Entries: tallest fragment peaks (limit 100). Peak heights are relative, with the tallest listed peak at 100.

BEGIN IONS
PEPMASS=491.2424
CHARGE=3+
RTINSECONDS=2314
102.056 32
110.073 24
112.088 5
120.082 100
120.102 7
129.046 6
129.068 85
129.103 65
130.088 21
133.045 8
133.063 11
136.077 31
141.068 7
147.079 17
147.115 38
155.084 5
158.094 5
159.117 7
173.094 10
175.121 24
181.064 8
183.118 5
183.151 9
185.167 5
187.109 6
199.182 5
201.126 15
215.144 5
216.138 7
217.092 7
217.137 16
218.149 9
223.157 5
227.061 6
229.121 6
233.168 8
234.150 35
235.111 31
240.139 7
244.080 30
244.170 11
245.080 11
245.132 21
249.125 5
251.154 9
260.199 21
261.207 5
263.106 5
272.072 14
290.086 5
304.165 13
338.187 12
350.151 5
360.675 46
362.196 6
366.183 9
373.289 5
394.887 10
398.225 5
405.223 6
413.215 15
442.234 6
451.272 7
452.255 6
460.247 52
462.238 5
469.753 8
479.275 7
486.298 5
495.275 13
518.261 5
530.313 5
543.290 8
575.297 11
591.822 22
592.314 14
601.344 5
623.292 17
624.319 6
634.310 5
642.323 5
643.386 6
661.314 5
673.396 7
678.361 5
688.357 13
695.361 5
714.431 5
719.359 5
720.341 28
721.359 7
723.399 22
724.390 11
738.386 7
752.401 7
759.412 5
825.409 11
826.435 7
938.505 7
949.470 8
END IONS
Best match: EC(cam)PFLHIDPESK
Certainty: very high, 99%
Molecular formula: C65H98N16O21S
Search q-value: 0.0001
Organism: Homo sapiens
Observed mass: 1470.705 Da
Stretches of unproven order: E1-C2, I7-D8, P9-E10
Interpreted peaks: imm F (120.082), y1-H2O (129.103), y4 (460.247), y1 (147.115), y2 (234.150), a1 (102.056), imm H (110.073), y10++ (591.822), y1-NH3 (130.088), y7++ (413.215), b2-H2O (272.072), y6 (688.357), int PFLH (495.275), y7 (825.409), y3-H2O++ (173.094), int HID (366.183), y8++ (469.753), y9++ (543.290), imm C(cam) (133.045), y8 (938.505), y2-H2O (216.138), y4-H2O (442.234), int FLH (398.225), b2 (290.086)

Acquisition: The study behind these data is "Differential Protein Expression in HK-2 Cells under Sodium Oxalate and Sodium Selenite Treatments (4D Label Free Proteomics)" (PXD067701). Source organism: Homo sapiens. The sample: strain: HK-2; material: cells; treatment: sodium oxalate. Protease used: trypsin. Note that the data were acquired on Q Exactive with HCD fragmentation.